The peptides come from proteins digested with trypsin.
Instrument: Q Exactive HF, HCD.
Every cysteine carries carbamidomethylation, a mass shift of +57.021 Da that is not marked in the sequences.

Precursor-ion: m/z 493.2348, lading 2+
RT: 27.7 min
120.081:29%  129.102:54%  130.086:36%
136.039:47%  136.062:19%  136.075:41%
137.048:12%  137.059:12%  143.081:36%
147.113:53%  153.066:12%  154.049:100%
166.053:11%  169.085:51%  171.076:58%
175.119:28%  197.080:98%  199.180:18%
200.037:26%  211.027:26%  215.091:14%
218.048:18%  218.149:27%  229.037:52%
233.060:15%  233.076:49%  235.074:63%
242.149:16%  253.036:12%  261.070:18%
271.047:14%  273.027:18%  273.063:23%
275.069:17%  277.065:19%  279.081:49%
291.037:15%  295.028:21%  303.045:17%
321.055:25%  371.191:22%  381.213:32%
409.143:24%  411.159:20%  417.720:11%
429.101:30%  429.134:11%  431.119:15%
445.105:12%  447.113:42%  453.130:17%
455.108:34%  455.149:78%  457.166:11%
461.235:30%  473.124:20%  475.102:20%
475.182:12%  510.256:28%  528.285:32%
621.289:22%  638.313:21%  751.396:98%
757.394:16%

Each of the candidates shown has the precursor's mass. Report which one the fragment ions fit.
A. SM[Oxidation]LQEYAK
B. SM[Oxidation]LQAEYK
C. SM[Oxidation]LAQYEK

Answer A: SM[Oxidation]LQEYAK. Matched b and y fragment ions: 7 for A, 5 for B and 4 for C.

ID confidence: very strong
Annotation: 129.102 (y1-H2O) | 130.086 (y1-NH3) | 136.075 (Y immonium) | 147.113 (y1) | 171.076 (b2-CH4SO) | 218.149 (y2) | 235.074 (b2) | 371.191 (int LQE) | 381.213 (y3) | 461.235 (precursor-CH4SO++) | 510.256 (y4) | 621.289 (y5-NH3) | 638.313 (y5) | 751.396 (y6)